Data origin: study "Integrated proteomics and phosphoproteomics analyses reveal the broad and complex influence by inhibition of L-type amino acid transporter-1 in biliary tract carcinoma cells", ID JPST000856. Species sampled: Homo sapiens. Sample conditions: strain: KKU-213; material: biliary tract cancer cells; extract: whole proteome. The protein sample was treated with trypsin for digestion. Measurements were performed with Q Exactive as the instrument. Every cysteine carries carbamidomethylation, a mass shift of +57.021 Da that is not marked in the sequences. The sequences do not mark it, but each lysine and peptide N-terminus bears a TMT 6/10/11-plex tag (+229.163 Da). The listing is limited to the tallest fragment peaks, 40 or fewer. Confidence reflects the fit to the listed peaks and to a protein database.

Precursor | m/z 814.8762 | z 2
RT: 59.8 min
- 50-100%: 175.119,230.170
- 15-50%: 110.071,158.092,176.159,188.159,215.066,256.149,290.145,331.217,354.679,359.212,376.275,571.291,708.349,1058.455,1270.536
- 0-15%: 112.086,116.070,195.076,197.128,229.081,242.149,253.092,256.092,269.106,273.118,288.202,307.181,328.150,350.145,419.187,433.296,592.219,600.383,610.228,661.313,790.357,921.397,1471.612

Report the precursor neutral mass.
Using (m/z − 1.00728) × 2, the mass is 1627.738 Da.

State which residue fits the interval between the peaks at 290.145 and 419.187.
Between the peaks lies a gap of 129.042, matching glutamate (E), for which the residue mass is 129.043.

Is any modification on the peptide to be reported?
None to report.

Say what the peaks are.
175.119,y1
290.145,y2
419.187,y3
661.313,y5
790.357,y6
921.397,y7
1058.455,y8
1270.536,y10
359.212,b1
571.291,b3
708.349,b4
158.092,y1-NH3
273.118,y2-NH3
331.217,a1
253.092,int(DH)
269.106,int(HM)
350.145,int(PDH)
610.228,int(PDHME)
110.071,immonium H
112.086,immonium R-NH3
230.170,intact tag

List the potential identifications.
EPDHMELEEDR, probability 99%

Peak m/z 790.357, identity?
m/z 790.357 is labelled y6, which refers to the last 6 residues (ELEEDR), charge 1+.

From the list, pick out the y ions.
y1, y2, y3, y5, y6, y7, y8 and y10.

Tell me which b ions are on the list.
b1, b3 and b4.

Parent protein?
Proton-coupled zinc antiporter SLC30A1 (SLC30A1, Q9Y6M5), residues 229 to 239.